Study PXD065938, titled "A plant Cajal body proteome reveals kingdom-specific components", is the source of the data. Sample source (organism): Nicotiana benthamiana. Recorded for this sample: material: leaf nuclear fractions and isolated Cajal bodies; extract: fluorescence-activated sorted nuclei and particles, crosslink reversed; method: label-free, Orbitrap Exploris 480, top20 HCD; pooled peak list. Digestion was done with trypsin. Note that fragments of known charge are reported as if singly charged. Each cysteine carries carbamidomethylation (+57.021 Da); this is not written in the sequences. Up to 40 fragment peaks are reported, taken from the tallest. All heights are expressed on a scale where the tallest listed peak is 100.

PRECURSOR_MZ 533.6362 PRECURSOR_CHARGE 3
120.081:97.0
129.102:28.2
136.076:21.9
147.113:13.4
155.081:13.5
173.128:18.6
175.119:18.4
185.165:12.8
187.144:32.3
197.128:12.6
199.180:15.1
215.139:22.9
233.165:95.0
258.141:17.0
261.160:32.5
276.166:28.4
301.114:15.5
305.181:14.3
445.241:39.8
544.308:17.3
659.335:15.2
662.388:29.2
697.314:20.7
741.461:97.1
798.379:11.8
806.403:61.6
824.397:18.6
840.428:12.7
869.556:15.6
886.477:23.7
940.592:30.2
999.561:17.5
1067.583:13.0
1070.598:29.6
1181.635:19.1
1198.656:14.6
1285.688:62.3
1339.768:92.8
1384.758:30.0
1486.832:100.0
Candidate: ITVSQALSHPFITGK, near certain
Chemical formula: C73H119N19O21
Calculated monoisotopic mass: 1597.8828 Da
Precursor mass error: +2.5 ppm
Explained intensity: 35%
Backbone bonds with an ion: 10 of 14
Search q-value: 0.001
Measured neutral mass: 1597.887 Da
Marked peaks: immonium F = 120.08, y1-18 = 129.10, y1 = 147.11, a2 = 187.14, b2-18 = 197.13, b2 = 215.14, y3 = 305.18, y6 = 662.39, y8 = 886.48, y9 = 999.56, y10 = 1070.60, b11 = 1181.64, y11 = 1198.66, y12 = 1285.69, y13 = 1384.76